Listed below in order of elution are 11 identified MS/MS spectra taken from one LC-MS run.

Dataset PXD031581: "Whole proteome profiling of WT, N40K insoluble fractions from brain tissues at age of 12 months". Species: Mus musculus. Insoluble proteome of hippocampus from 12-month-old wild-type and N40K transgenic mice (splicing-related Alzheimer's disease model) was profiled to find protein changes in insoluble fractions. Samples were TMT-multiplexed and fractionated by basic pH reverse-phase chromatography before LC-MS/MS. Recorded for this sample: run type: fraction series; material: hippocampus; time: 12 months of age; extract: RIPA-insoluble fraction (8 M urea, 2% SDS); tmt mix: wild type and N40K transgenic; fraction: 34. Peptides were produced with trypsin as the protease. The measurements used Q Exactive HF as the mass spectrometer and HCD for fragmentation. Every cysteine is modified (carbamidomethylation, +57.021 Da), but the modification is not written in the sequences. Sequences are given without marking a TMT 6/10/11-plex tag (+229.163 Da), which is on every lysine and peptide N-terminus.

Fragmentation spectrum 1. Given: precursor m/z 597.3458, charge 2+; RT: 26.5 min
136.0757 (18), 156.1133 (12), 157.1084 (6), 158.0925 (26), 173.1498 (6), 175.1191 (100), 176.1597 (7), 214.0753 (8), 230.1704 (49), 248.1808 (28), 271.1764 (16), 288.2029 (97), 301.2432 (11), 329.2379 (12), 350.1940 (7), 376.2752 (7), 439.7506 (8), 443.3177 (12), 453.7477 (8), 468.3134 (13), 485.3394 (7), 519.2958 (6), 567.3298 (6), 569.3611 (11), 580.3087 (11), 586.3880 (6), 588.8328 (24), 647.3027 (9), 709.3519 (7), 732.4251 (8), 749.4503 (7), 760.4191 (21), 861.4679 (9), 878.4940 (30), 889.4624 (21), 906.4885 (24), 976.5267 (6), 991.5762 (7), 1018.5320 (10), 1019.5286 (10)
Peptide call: VREYELR, 99%
Identified fragments:
  136.0757 immonium Y
  157.1084 y_1-H2O
  158.0925 y_1-NH3
  175.1191 y_1
  230.1704 cleaved tag
  271.1764 y_2-NH3
  288.2029 y_2
  301.2432 a_1
  329.2379 b_1
  453.7477 b_5++
  468.3134 b_2-NH3
  485.3394 b_2
  580.3087 y_4
  586.3880 a_3
  588.8328 precursor-NH3++
  709.3519 y_5
  760.4191 b_4-NH3
  878.4940 a_5
  889.4624 b_5-NH3
  906.4885 b_5

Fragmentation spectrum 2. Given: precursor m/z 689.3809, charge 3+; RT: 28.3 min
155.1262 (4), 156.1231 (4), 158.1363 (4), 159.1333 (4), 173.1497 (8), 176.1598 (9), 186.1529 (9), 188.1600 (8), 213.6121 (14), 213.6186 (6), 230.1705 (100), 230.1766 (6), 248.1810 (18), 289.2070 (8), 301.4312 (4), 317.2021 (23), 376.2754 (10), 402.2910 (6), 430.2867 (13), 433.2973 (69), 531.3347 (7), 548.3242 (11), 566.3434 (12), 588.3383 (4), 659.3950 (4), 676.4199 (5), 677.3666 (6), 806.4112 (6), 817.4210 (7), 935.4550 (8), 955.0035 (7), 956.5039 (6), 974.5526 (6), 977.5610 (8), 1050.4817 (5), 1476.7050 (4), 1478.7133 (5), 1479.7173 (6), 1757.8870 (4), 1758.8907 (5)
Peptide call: SITQKDEEEDGK, 99%
Identified fragments:
  230.1705 cleaved tag
  289.2070 a_1
  317.2021 b_1
  376.2754 y_1
  402.2910 a_2
  430.2867 b_2
  433.2973 y_2
  531.3347 b_3
  548.3242 y_3
  566.3434 b_6++
  659.3950 b_4
  677.3666 y_4
  806.4112 y_5
  817.4210 b_10++
  935.4550 y_6
  1050.4817 y_7

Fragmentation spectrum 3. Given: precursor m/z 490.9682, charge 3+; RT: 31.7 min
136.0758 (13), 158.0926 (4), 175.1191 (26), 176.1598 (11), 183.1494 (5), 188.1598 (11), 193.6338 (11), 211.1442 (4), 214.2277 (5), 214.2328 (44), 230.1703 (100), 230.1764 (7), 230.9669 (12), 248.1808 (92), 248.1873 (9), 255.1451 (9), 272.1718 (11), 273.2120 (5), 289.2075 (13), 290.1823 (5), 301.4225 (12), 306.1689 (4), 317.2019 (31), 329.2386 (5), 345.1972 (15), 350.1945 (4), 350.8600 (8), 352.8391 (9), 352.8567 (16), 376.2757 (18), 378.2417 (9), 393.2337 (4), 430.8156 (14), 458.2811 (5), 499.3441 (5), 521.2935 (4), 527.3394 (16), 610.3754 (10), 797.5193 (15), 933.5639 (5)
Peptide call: SPLM[Oxidation]PAKPR, 99%
Identified fragments:
  158.0926 y_1-NH3
  175.1191 y_1
  230.1703 cleaved tag
  255.1451 y_2-NH3
  272.1718 y_2
  289.2075 a_1
  317.2019 b_1
  499.3441 a_3
  527.3394 b_3
  610.3754 b_4-CH4SO
  797.5193 y_5

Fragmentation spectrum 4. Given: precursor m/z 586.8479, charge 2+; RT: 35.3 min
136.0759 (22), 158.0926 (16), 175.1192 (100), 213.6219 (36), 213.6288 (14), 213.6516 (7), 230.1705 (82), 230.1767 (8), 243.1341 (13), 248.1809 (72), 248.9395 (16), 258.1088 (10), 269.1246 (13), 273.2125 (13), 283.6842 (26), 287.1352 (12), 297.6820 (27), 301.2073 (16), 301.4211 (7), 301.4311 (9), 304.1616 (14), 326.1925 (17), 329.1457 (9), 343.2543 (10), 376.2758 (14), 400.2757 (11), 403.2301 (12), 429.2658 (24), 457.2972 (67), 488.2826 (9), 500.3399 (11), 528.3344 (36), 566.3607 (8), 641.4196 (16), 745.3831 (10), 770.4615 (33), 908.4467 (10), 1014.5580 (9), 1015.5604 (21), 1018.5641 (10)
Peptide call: AQVLEVER, 99%
Identified fragments:
  158.0926 y_1-NH3
  175.1192 y_1
  230.1705 cleaved tag
  273.2125 a_1
  287.1352 y_2-NH3
  301.2073 b_1
  304.1616 y_2
  403.2301 y_3
  429.2658 b_2
  500.3399 a_3
  528.3344 b_3
  641.4196 b_4
  770.4615 b_5

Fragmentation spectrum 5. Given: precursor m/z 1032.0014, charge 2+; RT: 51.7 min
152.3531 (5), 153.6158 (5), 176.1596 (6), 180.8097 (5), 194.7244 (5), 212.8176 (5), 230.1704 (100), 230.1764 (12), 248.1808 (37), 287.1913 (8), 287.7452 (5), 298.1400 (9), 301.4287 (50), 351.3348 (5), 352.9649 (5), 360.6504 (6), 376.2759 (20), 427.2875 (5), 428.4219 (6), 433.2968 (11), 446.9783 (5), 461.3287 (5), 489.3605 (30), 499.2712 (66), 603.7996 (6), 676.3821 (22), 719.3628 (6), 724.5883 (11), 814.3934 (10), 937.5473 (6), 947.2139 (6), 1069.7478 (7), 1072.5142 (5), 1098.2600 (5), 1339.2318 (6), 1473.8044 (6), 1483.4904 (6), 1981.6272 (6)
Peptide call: GPDWEWGSQDGGEGK, 90%
Identified fragments:
  230.1704 cleaved tag
  287.1913 b_1
  376.2759 y_1
  433.2968 y_2
  499.2712 b_3
  676.3821 y_5
  814.3934 b_5

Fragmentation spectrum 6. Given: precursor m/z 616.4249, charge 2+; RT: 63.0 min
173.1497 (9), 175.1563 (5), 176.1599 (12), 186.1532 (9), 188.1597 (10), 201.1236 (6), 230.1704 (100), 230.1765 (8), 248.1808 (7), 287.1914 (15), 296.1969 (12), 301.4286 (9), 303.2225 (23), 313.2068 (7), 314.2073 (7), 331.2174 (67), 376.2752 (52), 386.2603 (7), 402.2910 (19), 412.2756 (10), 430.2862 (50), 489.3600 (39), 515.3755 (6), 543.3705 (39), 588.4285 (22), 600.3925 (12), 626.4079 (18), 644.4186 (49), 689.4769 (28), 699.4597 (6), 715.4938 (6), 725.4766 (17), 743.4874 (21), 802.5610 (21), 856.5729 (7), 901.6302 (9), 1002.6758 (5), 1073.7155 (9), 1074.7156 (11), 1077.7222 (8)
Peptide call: TVLTVIK, 99%
Identified fragments:
  201.1236 int TV
  230.1704 cleaved tag
  296.1969 int VLT-H2O
  303.2225 a_1
  314.2073 int VLT
  331.2174 b_1
  376.2752 y_1
  402.2910 a_2
  412.2756 b_2-H2O
  430.2862 b_2
  489.3600 y_2
  515.3755 a_3
  543.3705 b_3
  588.4285 y_3
  626.4079 b_4-H2O
  644.4186 b_4
  689.4769 y_4
  715.4938 a_5
  725.4766 b_5-H2O
  743.4874 b_5
  802.5610 y_5
  856.5729 b_6
  901.6302 y_6

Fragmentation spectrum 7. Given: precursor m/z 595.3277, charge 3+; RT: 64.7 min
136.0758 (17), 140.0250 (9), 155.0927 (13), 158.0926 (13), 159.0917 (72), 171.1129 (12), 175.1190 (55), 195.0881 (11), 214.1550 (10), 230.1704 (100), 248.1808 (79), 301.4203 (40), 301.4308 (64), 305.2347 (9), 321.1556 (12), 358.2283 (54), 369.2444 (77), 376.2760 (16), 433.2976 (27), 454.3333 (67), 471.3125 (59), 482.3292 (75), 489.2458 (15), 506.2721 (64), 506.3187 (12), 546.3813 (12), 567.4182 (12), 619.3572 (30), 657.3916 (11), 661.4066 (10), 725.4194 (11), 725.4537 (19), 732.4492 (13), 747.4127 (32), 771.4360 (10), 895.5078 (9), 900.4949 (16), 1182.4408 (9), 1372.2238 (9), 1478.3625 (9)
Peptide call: QLWWGHQIPAYR, 99%
Identified fragments:
  136.0758 immonium Y
  158.0926 y_1-NH3
  159.0917 immonium W
  175.1190 y_1
  230.1704 cleaved tag
  321.1556 y_2-NH3
  358.2283 b_1
  471.3125 b_2
  489.2458 y_4-NH3
  506.2721 y_4
  619.3572 y_5
  657.3916 b_3
  747.4127 y_6
  900.4949 b_5

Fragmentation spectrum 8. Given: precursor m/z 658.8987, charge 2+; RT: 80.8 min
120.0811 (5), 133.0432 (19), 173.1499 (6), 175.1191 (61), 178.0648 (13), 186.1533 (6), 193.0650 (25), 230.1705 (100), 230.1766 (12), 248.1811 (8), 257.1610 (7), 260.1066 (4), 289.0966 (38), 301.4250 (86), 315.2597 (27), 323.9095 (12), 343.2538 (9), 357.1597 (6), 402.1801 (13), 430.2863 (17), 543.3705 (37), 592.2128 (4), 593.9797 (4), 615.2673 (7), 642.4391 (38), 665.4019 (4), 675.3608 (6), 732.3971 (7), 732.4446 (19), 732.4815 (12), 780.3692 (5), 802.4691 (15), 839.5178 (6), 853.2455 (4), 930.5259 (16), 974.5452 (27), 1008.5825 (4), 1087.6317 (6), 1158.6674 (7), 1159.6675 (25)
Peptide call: ISLVCQIVR, 99%
Identified fragments:
  133.0432 immonium C(cam)
  175.1191 y_1
  230.1705 cleaved tag
  257.1610 y_2-NH3
  315.2597 a_1
  343.2538 b_1
  402.1801 int CQI
  430.2863 b_2
  543.3705 b_3
  642.4391 b_4
  675.3608 y_5
  802.4691 b_5
  930.5259 b_6
  974.5452 y_8

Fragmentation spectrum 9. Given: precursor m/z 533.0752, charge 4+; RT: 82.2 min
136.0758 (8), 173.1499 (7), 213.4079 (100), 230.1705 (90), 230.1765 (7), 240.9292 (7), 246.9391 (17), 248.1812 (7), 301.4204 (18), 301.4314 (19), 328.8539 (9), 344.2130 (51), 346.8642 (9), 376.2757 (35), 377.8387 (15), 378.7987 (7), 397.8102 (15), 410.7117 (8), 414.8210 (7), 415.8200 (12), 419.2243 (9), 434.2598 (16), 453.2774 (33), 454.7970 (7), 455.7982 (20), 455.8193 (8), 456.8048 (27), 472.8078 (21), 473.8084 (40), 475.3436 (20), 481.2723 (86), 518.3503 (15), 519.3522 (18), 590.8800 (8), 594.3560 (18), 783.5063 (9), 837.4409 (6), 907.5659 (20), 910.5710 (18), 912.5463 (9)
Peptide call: NHLQDILEGFKK, 90%
Identified fragments:
  230.1705 cleaved tag
  344.2130 b_1
  376.2757 y_1
  410.7117 b_5-NH3++
  419.2243 b_5++
  453.2774 a_2
  481.2723 b_2
  594.3560 b_3
  837.4409 b_5

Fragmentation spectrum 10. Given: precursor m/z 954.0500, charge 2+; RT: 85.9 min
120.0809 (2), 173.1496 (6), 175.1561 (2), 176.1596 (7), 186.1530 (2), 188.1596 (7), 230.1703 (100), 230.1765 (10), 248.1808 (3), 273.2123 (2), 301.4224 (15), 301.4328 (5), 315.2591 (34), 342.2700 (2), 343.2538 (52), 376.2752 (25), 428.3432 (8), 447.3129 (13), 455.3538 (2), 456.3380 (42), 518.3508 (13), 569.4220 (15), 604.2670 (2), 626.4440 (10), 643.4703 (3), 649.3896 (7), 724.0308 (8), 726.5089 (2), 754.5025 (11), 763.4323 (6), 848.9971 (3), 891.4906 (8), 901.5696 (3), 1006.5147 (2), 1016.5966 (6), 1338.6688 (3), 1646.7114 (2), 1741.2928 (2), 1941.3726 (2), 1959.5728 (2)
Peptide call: IILGQFDQNMAAK, 99%
Identified fragments:
  120.0809 immonium F
  230.1703 cleaved tag
  315.2591 a_1
  343.2538 b_1
  376.2752 y_1
  428.3432 a_2
  447.3129 y_2
  456.3380 b_2
  518.3508 y_3
  569.4220 b_3
  626.4440 b_4
  649.3896 y_4
  726.5089 a_5
  754.5025 b_5
  763.4323 y_5
  891.4906 y_6
  901.5696 b_6
  1006.5147 y_7
  1016.5966 b_7
  1338.6688 y_10

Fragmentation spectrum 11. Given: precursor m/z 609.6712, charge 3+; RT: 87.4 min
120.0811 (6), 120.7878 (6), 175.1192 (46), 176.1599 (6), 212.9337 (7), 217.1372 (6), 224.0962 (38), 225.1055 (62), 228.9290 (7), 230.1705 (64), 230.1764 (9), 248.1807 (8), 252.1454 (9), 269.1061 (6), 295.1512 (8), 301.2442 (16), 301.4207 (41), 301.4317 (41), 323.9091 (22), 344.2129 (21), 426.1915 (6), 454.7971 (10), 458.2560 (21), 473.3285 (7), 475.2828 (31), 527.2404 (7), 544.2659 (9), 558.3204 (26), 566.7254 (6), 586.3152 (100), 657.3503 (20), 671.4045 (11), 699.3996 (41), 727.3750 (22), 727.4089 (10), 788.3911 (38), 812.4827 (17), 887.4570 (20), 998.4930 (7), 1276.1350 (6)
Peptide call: NNQLLQVMLTMHR, 99%
Identified fragments:
  175.1192 y_1
  230.1705 cleaved tag
  269.1061 int MH
  295.1512 y_2-NH3
  344.2129 b_1
  426.1915 y_3-NH3
  458.2560 b_2
  527.2404 y_4-NH3
  544.2659 y_4
  558.3204 a_3
  586.3152 b_3
  657.3503 y_5
  671.4045 a_4
  699.3996 b_4
  788.3911 y_6
  812.4827 b_5
  887.4570 y_7
  998.4930 y_8-NH3